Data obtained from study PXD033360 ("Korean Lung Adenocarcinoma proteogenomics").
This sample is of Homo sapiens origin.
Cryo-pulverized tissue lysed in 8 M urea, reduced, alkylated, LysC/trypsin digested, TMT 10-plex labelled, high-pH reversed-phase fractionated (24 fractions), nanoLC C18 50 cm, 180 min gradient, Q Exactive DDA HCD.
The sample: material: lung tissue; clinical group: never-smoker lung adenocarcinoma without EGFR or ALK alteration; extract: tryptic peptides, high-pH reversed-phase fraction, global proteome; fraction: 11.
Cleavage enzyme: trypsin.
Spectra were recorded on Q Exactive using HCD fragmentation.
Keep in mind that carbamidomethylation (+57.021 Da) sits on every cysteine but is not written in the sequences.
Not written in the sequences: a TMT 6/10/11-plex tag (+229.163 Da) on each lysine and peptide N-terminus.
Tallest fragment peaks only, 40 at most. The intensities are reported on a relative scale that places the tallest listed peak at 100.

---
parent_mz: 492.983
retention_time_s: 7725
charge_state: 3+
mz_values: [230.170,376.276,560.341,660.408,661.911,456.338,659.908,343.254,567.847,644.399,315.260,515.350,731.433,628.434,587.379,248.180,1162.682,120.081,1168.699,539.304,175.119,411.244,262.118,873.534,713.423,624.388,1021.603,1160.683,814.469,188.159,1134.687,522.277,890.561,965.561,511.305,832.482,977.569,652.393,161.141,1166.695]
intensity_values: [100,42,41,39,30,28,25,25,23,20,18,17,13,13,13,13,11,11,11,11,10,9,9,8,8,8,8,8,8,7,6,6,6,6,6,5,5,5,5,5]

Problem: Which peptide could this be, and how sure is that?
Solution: ILMGSTLRK
How sure: 99%

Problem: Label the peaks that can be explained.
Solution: 376.28 [y1]; 890.56 [y6]; 1021.60 [y7]; 511.31 [y7^2]; 1134.69 [y8]; 567.85 [y8^2]; 343.25 [b1]; 456.34 [b2]; 587.38 [b3]; 644.40 [b4]; 731.43 [b5]; 832.48 [b6]; 515.35 [y2-NH3]; 628.43 [y3-NH3]; 873.53 [y6-NH3]; 713.42 [b5-H2O]; 814.47 [b6-H2O]; 315.26 [a1]; 230.17 [intact tag]

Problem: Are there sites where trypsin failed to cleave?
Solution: No cut occurred after R8, so the count is 1.

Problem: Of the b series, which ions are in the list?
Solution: b1, b2, b3, b4, b5 and b6.